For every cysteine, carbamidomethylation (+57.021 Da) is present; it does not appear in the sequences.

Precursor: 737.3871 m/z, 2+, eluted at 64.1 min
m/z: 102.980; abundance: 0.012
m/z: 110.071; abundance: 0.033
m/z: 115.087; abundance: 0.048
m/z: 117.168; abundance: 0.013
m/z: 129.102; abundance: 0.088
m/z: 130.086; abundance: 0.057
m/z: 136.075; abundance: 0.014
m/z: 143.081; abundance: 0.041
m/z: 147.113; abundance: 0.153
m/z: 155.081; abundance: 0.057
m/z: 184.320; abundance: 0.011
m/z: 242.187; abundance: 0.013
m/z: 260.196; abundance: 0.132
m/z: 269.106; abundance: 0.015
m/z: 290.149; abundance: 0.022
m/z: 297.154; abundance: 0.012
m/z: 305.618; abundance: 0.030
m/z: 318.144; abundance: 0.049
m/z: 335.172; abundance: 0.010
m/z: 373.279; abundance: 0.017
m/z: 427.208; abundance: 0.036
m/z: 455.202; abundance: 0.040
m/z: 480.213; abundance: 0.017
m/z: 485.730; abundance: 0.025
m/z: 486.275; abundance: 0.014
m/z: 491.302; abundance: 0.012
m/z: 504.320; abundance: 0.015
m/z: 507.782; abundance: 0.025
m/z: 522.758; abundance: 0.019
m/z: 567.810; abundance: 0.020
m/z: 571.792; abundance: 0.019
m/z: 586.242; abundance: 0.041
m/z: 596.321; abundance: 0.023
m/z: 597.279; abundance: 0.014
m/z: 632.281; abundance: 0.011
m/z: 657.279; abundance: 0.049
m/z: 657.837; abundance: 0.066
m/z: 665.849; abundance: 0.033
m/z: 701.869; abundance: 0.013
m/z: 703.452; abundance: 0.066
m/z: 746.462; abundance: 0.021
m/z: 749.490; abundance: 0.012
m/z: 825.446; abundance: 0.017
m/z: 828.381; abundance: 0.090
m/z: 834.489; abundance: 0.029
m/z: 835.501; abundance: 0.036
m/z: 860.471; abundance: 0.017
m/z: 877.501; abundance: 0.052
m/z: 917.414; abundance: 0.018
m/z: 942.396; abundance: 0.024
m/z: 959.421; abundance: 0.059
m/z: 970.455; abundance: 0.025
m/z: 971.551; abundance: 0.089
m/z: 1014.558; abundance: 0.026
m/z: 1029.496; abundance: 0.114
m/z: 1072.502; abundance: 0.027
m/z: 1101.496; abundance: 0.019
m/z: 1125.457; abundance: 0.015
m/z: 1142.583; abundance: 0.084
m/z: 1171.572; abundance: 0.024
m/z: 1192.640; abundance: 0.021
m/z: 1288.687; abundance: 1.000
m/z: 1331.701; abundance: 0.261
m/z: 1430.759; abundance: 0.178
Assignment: AAPGYHMAK[+43.0058]MIIK
Conf.: likely, 75%
Matched peaks: 1331.701 (y11), 147.113 (y1), 260.196 (y2), 129.102 (y1-H2O), 657.837 (y11-NH3 2+), 130.086 (y1-NH3), 877.501 (y7), 318.144 (int(PGY)), 657.279 (int(PGYHMA)), 115.087 (a2), 586.242 (int(PGYHM)), 143.081 (b2), 455.202 (int(PGYH)), 110.071 (Imm-H), 1014.558 (y8), 507.782 (y8 2+), 485.730 (b9 2+), 970.455 (b9), 746.462 (y6), 1101.496 (b10), 373.279 (y3), 860.471 (y7-NH3), 504.320 (y4), 136.075 (Imm-Y), 597.279 (b6), 242.187 (y2-H2O), 701.869 (y12 2+), 297.154 (b4)

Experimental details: Material from Mus musculus was analysed. The study asks how reduced PABPN1 levels cause muscle wasting by comparing proteome and acetylome of mouse muscles expressing shRNA against PABPN1 with control muscles. Acetylated peptides were enriched with anti-acetyl-lysine beads and analysed alongside total proteomes. Sample details: genotype: PABPN1 knockdown (shRNA); extract: acetyl-lysine peptide enrichment. The peptides result from digestion with trypsin. Data were collected on Q Exactive.